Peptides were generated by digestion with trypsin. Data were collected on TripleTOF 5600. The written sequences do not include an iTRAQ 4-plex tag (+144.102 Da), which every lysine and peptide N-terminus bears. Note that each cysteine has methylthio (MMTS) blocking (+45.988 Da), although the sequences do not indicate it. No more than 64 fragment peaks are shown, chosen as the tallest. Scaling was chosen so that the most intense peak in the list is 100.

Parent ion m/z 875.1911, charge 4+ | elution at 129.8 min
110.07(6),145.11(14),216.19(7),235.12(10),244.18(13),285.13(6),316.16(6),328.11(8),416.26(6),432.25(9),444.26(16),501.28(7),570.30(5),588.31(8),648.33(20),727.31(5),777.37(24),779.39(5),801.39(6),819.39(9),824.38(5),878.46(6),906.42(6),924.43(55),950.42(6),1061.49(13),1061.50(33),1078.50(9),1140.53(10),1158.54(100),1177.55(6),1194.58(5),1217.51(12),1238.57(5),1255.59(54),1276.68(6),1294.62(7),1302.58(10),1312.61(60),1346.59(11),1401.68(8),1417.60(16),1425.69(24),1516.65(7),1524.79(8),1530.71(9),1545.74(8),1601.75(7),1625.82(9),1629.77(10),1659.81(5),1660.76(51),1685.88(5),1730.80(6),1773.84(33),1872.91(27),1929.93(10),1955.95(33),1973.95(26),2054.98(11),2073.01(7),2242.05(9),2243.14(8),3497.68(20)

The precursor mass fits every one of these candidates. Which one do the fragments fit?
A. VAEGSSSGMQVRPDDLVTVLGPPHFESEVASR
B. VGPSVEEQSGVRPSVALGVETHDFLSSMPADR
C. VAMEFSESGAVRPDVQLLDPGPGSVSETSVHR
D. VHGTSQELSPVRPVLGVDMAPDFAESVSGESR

A = VAEGSSSGMQVRPDDLVTVLGPPHFESEVASR.

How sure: very high, 99%
Fragment assignments:
imm H 110.07
a1+ 216.19
b1+ 244.18
HF internal 285.13
y3-NH3+ 316.16
PDD internal 328.11
a3+ 416.26
y4+ 432.25
b3+ 444.26
b4+ 501.28
b5-H2O+ 570.30
b5+ 588.31
y6+ 648.33
y7+ 777.37
b8-H2O+ 801.39
b8+ 819.39
y8-H2O+ 906.42
y8+ 924.43
b9+ 950.42
b10-NH3+ 1061.49
y9+ 1061.50
b10+ 1078.50
y10-H2O+ 1140.53
y10+ 1158.54
b11+ 1177.55
y11-NH3+ 1238.57
y11+ 1255.59
y12-H2O+ 1294.62
y12+ 1312.61
y13+ 1425.69
y14+ 1524.79
b14+ 1545.74
y15+ 1625.82
b15+ 1660.76
b16+ 1773.84
b17+ 1872.91
b18-H2O+ 1955.95
b18+ 1973.95
b19-H2O+ 2054.98
b19+ 2073.01
b21+ 2243.14